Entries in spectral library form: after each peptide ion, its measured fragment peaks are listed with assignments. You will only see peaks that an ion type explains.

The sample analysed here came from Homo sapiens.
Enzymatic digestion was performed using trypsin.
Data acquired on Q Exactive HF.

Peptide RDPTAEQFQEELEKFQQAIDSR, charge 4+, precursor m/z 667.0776
201.086 8 int. AE
215.139 4 int. EL-CO
240.098 11 int. EQ-H2O
241.081 10 int. EE-H2O
243.133 7 int. EL
258.109 13 int. EQ
259.091 5 int. EE
262.151 78 y2
272.135 14 b2
276.133 22 int. QF
335.660 18 b6²⁺
354.164 4 int. EEL-H2O
372.176 5 int. EEL
377.177 20 y3
399.690 8 b7²⁺
452.224 9 b4-H2O
470.234 22 b4
473.224 10 b8²⁺
490.260 16 y4
513.277 7 a5
541.272 61 b5
546.792 16 y9²⁺
561.298 27 y5
601.773 7 b10²⁺
611.316 15 y10²⁺
642.320 8 a6
670.314 63 b6
689.355 23 y6
723.371 10 y12-H2O²⁺
732.376 27 y12²⁺
770.377 12 a7
780.364 4 b7-H2O
787.892 14 y13-H2O²⁺
788.391 15 y13-NH3²⁺
796.898 45 y13²⁺
798.372 100 b7
817.414 22 y7
851.920 9 y14-H2O²⁺
852.416 35 y14-NH3²⁺
860.926 19 y14²⁺
917.445 20 a8
925.449 5 y15-H2O²⁺
934.461 16 y15²⁺
945.440 27 b8
964.482 38 y8
1073.501 10 b9
1092.577 15 y9
1221.619 10 y10
1334.700 4 y11
Assignment confidence: confident

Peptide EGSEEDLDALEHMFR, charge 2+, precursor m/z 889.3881
169.061 8 b2-H2O
175.119 33 y1
187.072 11 b2
199.072 20 int. SE-H2O
217.082 22 int. SE
241.082 8 int. EE-H2O
256.093 21 b3-H2O
259.092 11 int. EE
274.103 14 b3
322.188 27 y2
328.114 9 int. SEE-H2O
346.125 11 int. SEE
356.109 9 int. EED-H2O
374.120 7 int. EED
385.136 27 b4-H2O
403.146 14 b4
452.230 7 y7²⁺
453.229 34 y3
461.152 7 int. SEED
514.179 17 b5-H2O
532.188 6 b5
566.286 10 y9²⁺
590.288 66 y4
623.799 9 y10²⁺
629.206 22 b6-H2O
647.217 14 b6
688.322 10 y11²⁺
719.331 57 y5
742.289 9 b7-H2O
743.838 6 y12-H2O²⁺
752.843 8 y12²⁺
796.359 12 y13²⁺
824.870 10 y14²⁺
832.415 43 y6
880.386 43 parent-H2O²⁺
903.452 77 y7
928.353 6 b9-H2O
1018.479 100 y8
1131.564 50 y9
1246.592 68 y10
1357.629 7 y11-H2O
1375.637 35 y11
1504.676 8 y12
Assignment confidence: confident

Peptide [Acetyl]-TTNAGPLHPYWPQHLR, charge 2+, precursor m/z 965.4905
136.076 13 Y immonium
159.092 4 W immonium
175.119 16 y1
186.088 6 int. NA
198.087 3 int. TN-H2O
216.098 8 int. TN
227.103 5 b2-H2O
235.119 3 int. HP
288.203 4 y2
341.145 5 b3-H2O
348.201 5 int. PLH
359.156 12 b3
405.223 5 int. GPLH
425.262 4 y3
430.193 18 b4
469.201 4 b5-H2O
470.190 3 b5-NH3
476.261 4 int. PQHL
487.213 17 b5
584.267 7 b6
617.319 7 y9²⁺
632.296 4 b11-NH3²⁺
650.373 32 y5
697.344 3 b7
722.390 7 y11²⁺
750.900 7 y12²⁺
786.422 3 y13²⁺
806.419 19 a8
834.411 29 b8
836.452 12 y6
893.961 4 y15²⁺
956.476 7 parent-H2O²⁺
956.984 15 parent-NH3²⁺
999.518 5 y7
1094.527 6 b10
1096.569 100 y8
1233.630 15 y9
1280.612 6 b11
1443.778 8 y11
1500.777 8 y12
1501.792 9 y12 M+1
Assignment confidence: confident

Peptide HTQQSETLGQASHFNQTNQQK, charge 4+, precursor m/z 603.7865
186.087 27 int. GQ
187.144 31 int. TL-CO
198.087 15 int. QS-H2O
199.071 26 int. SE-H2O
212.103 10 int. TQ-H2O
215.139 13 int. TL
216.098 14 int. QS
217.082 16 int. SE
225.098 22 int. SH
230.115 13 int. TQ
239.113 36 b2
257.123 11 int. QQ
258.145 18 y2-NH3
275.171 10 y2
282.631 11 b5-H2O²⁺
367.172 14 b3
495.231 42 b4
517.274 10 y4
564.251 24 b5-H2O
565.242 10 b5-NH3
582.263 25 b5
618.319 17 y5
693.295 13 b6-H2O
711.306 47 b6
744.351 44 y13²⁺
792.385 100 y14-NH3²⁺
794.340 58 b7-H2O
812.360 33 b7
860.420 25 y7
1007.491 18 y8
1144.562 10 y9
1231.587 10 y10
Assignment confidence: confident

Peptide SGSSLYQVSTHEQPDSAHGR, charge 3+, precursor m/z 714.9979
173.128 8 int. SL-CO
175.119 11 y1
201.123 6 int. SL
214.082 16 b3-H2O
232.093 19 b3
232.140 10 y2
292.129 21 int. YQ
301.114 31 b4-H2O
319.125 10 b4
369.198 6 y3
370.176 11 y7²⁺
404.214 17 a5
414.198 25 b5-H2O
432.209 10 b5
455.188 6 int. STHE
527.269 30 y5
567.259 18 y10²⁺
577.263 6 b6-H2O
617.779 10 y11²⁺
642.295 6 y6
661.298 40 y12²⁺
702.324 6 y13-NH3²⁺
710.832 41 y13²⁺
739.348 73 y7
765.856 18 y14-H2O²⁺
766.351 42 y14-NH3²⁺
774.862 29 y14²⁺
847.390 8 y15-H2O²⁺
847.884 11 y15-NH3²⁺
850.388 6 y8-NH3
856.393 100 y15²⁺
867.407 23 y8
912.934 21 y16²⁺
913.435 26 y16²⁺ M+1
956.449 17 y17²⁺
996.449 24 y9
999.971 7 y18²⁺
1133.509 14 y10
1234.559 7 y11
1321.587 14 y12
1420.658 6 y13
Assignment confidence: confident